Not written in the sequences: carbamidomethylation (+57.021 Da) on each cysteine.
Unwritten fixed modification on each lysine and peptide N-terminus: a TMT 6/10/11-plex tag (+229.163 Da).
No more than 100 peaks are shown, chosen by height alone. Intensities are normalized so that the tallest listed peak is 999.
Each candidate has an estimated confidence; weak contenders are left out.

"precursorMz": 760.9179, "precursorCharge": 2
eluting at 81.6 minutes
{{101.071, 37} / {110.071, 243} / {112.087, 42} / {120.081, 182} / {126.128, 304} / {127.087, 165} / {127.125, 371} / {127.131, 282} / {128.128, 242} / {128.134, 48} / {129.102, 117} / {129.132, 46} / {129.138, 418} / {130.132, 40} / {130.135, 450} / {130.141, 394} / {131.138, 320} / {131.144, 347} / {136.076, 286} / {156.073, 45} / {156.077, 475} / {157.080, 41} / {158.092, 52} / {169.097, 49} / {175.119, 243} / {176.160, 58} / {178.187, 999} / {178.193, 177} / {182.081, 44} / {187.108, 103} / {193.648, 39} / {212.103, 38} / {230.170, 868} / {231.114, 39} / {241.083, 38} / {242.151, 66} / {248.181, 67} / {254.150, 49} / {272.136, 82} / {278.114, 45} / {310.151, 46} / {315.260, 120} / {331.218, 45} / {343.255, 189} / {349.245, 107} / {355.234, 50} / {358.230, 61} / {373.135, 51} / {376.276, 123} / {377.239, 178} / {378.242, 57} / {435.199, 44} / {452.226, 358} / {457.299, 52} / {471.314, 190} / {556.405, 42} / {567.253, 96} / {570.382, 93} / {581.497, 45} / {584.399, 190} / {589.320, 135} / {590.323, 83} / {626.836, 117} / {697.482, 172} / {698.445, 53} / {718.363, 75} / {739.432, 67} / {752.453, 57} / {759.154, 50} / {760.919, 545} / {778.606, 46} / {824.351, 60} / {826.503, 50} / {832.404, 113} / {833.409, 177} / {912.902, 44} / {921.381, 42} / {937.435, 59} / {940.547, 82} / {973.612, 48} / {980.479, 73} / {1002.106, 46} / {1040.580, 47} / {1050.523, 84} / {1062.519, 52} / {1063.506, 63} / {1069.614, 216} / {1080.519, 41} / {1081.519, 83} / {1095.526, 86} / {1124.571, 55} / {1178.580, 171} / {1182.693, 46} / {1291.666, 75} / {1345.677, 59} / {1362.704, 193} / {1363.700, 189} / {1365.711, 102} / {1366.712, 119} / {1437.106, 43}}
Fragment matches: 175.119: y1 +R, 452.226: y3 +YN, 567.253: y4 +D, 824.351: y6 +QE, 937.435: y7 +L, 1050.523: y8 +L, 1178.580: y9 +Q, 343.255: b1 +L, 471.314: b2 +Q, 584.399: b3 +L, 697.482: b4 +L, 1069.614: b7 +QED, 158.092: y1-17, 272.136: y2-17, 435.199: y3-17, 315.260: a1, 556.405: a3, 760.919: precursor^2, 355.234: int QLL, 373.135: int QED, 101.071: imm(Q), 112.087: imm(R-17), 136.076: imm(Y), 230.170: whole tag, 126.128: reporter ion, 127.125: reporter ion, 127.131: reporter ion, 128.128: reporter ion, 128.134: reporter ion, 129.132: reporter ion, 129.138: reporter ion, 130.132: reporter ion, 130.135: reporter ion, 130.141: reporter ion, 131.138: reporter ion, 131.144: reporter ion
Plausible peptides:
* LQLLQEDYNR 99%
Theoretical neutral mass: 1519.8197 Da
Precursor error: +1.0 ppm
Matched intensity: 54%
Species: Homo sapiens
Stretches of unproven order: Q5-E6, Y8-N9

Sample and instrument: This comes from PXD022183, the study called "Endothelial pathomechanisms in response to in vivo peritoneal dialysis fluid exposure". The specimen is from Homo sapiens. Micro-dissected arteriolar rings lysed in urea/thiourea/CHAPS buffer, FASP tryptic digestion, TMT 10-plex labelling, pooled, high-pH reverse-phase offline fractionation, low-pH nano-LC-MS/MS with data-dependent top-15 HCD on Orbitrap. The proteins had been digested by trypsin. MS instrument: Q Exactive | fragmentation: HCD.